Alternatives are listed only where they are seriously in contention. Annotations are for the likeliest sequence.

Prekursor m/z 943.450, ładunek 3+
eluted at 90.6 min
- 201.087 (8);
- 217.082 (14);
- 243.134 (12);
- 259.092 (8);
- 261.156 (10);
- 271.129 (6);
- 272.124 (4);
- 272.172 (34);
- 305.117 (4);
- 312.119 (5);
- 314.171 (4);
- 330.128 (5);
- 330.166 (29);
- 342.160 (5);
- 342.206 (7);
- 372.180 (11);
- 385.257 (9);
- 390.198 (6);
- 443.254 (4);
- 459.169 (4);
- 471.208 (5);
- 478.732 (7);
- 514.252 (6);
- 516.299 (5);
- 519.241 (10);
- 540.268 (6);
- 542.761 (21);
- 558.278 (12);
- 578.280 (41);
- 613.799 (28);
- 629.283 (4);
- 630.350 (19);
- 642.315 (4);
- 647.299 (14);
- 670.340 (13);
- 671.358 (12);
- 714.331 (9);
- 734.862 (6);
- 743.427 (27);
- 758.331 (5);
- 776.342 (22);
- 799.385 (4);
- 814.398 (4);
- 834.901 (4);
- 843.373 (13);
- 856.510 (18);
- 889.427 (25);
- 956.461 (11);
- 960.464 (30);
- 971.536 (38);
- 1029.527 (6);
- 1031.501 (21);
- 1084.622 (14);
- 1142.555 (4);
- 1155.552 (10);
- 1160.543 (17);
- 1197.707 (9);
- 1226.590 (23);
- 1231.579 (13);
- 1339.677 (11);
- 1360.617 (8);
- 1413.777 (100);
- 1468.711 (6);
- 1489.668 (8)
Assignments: 261.16 -> y2; 390.20 -> y3; 519.24 -> y4; 647.30 -> y5; 776.34 -> y6; 889.43 -> y7; 960.46 -> y8; 1031.50 -> y9; 1160.54 -> y10; 1231.58 -> y11; 1360.62 -> y12; 1489.67 -> y13; 271.13 -> b2; 471.21 -> b4; 714.33 -> b6; 843.37 -> b7; 956.46 -> b8; 478.73 -> b8 2+; 542.76 -> b9 2+; 1155.55 -> b10; 578.28 -> b10 2+; 1226.59 -> b11; 613.80 -> b11 2+; 1339.68 -> b12; 670.34 -> b12 2+; 1468.71 -> b13; 734.86 -> b13 2+; 799.39 -> b14 2+; 834.90 -> b15 2+; 629.28 -> y5-H2O; 758.33 -> y6-H2O; 243.13 -> a2; 314.17 -> a3; 201.09 -> internal-EA; 259.09 -> internal-EE; 272.12 -> internal-AEA; 312.12 -> internal-EAE-H2O; 330.13 -> internal-EAE; 372.18 -> internal-LEE; 459.17 -> internal-EEAE
ID: (+27.99)-LEAEKDELQAALEEAEAALEQEENK, probability 40%; or another sequence or form, probability 60%
Neutral mass: 2827.328 Da

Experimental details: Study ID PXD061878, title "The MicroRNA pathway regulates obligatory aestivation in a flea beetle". Species of origin: Psylliodes chrysocephalus. Experimental condition: material: whole body, adult females (pool of 4). Digestion protease: trypsin. Instrument: Q Exactive, HCD.